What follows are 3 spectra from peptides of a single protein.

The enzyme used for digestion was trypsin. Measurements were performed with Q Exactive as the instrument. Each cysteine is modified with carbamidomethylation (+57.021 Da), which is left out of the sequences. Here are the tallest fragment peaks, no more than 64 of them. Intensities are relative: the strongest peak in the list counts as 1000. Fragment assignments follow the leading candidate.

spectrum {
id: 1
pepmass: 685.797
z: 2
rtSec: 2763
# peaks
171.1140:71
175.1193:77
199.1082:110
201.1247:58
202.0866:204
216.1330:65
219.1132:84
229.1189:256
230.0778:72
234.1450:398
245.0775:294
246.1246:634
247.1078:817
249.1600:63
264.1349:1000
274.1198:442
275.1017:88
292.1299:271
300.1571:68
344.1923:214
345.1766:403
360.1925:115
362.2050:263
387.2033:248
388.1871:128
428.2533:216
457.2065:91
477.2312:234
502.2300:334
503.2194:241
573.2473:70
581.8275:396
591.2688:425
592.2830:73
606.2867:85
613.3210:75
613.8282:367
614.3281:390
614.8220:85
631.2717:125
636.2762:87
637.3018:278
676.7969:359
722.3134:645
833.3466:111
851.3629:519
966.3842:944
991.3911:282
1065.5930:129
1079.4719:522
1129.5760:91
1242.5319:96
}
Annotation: 234.1450 [y2], 362.2050 [y3], 477.2312 [y4], 591.2688 [y5], 722.3134 [y6], 851.3629 [y7], 966.3842 [y8], 1079.4719 [y9], 1242.5319 [y10], 292.1299 [b2], 216.1330 [y2-H2O], 344.1923 [y3-H2O], 345.1766 [y3-NH3], 833.3466 [y7-H2O], 274.1198 [b2-H2O], 275.1017 [b2-NH3], 387.2033 [b3-H2O], 388.1871 [b3-NH3], 502.2300 [b4-H2O], 503.2194 [b4-NH3], 631.2717 [b5-H2O], 991.3911 [b8-H2O], 264.1349 [a2], 676.7969 [precursor-H2O(2+)], 201.1247 [int(LD-CO)], 229.1189 [int(LD)], 230.0778 [int(ND)], 245.0775 [int(DE)]
Match: QYLDEMNDQSK, 99%

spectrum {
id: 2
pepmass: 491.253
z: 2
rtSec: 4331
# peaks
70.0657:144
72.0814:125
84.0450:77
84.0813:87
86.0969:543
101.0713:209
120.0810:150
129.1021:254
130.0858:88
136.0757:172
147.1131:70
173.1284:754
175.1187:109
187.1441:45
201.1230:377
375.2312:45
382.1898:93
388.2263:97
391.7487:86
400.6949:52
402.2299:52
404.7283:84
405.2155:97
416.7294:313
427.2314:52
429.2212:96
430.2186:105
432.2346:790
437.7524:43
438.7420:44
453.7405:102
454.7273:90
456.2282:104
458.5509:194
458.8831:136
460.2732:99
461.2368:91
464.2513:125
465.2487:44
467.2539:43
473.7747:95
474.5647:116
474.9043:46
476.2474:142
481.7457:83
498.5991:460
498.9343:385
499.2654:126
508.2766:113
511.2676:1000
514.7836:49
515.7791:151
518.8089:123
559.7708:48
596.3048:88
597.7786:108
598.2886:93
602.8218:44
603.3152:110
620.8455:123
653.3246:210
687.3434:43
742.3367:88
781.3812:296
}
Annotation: 175.1187 [y1], 375.2312 [y3], 653.3246 [y5], 781.3812 [y6], 201.1230 [b2], 382.1898 [y6-H2O(2+)], 173.1284 [a2], 405.2155 [int(IQY)], 84.0450 [imm Q-NH3], 86.0969 [imm L/I], 101.0713 [imm Q], 136.0757 [imm Y]
Match: SIQYDSLR, 90%

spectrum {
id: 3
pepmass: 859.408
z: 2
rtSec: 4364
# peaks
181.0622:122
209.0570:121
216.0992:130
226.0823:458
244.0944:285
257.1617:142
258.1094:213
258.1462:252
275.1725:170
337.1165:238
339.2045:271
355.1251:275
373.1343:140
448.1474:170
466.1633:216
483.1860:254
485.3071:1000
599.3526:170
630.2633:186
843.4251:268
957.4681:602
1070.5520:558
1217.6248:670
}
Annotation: 275.1725 [y2], 485.3071 [y4], 599.3526 [y5], 843.4251 [y7], 957.4681 [y8], 1070.5520 [y9], 1217.6248 [y10], 244.0944 [b2], 373.1343 [b3], 257.1617 [y2-H2O], 258.1462 [y2-NH3], 226.0823 [b2-H2O], 355.1251 [b3-H2O], 483.1860 [b4-H2O], 216.0992 [a2], 258.1094 [int(EQ)], 339.2045 [int(PLQ)]
Match: ENEQFLNEDNPLQK, 99%

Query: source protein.
SSD domain-containing protein (THAPSDRAFT_21161, B8BTM9, Thalassiosira pseudonana).

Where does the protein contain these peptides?
SIQYDSLR (169-176), QYLDEMNDQSK (427-437), ENEQFLNEDNPLQK (710-723).

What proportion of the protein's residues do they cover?
33 of 1118 amino acid residues (3%).